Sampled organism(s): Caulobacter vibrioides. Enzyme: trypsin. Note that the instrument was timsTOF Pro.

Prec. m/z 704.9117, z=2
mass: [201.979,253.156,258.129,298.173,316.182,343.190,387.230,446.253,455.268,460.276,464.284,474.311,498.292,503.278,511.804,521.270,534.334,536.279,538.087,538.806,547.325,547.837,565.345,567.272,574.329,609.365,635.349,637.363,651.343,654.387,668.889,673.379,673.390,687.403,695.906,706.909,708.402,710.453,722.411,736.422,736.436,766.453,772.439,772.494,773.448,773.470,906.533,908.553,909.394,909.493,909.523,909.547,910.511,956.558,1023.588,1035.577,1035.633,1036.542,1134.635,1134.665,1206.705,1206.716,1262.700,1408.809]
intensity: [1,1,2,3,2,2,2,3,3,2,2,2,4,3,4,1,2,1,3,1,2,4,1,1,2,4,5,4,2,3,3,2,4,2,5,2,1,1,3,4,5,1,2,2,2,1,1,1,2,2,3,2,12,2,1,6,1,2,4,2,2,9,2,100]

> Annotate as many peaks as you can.
503.278 = y4 | 574.329 = y5 | 673.390 = y6 | 909.523 = y8 | 455.268 = y8++ | 511.804 = y9++ | 547.325 = y10++ | 1206.716 = y11 | 654.387 = y12++ | 316.182 = b3 | 387.230 = b4 | 637.363 = b6 | 736.436 = b7 | 906.533 = b9 | 1035.577 = b10 | 1134.665 = b11 | 1262.700 = b12 | 446.253 = y8-H2O++ | 538.806 = y10-NH3++ | 298.173 = b3-H2O | 695.906 = parent-H2O++ | 1408.809 = parent

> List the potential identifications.
* TTLALHVVAEVQK: 0.99

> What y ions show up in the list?
y4, y5, y6, y8, y9, y10, y11 and y12.

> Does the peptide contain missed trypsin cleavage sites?
None present.